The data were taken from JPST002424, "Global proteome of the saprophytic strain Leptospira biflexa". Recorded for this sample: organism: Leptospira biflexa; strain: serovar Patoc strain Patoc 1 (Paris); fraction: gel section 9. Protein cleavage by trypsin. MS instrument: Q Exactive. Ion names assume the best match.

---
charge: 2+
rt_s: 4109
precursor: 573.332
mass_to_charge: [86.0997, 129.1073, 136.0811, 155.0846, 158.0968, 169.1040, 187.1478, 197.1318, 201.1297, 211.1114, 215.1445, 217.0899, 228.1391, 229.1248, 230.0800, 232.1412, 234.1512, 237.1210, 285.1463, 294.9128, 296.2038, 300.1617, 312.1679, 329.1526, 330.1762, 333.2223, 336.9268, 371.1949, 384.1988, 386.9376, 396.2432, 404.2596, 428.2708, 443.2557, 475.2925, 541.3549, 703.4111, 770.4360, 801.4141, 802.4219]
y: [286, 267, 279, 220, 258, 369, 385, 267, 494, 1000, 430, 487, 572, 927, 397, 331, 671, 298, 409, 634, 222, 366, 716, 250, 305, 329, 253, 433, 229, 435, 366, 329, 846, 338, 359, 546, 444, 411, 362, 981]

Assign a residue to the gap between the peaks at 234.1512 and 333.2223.
The step is 99.0711; valine (V) has residue mass 99.0684 and matches it.

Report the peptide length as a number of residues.
Length: 11 residues.

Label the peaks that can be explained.
86.0997 a1, 129.1073 y1-H2O, 201.1297 a2, 211.1114 b2-H2O, 229.1248 b2, 234.1512 y2, 300.1617 int(DIA), 312.1679 b3-H2O, 330.1762 b3, 333.2223 y3, 404.2596 y4, 443.2557 b4, 475.2925 y5, 703.4111 y7

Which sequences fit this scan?
  LDTLDIAAVSK [0.99]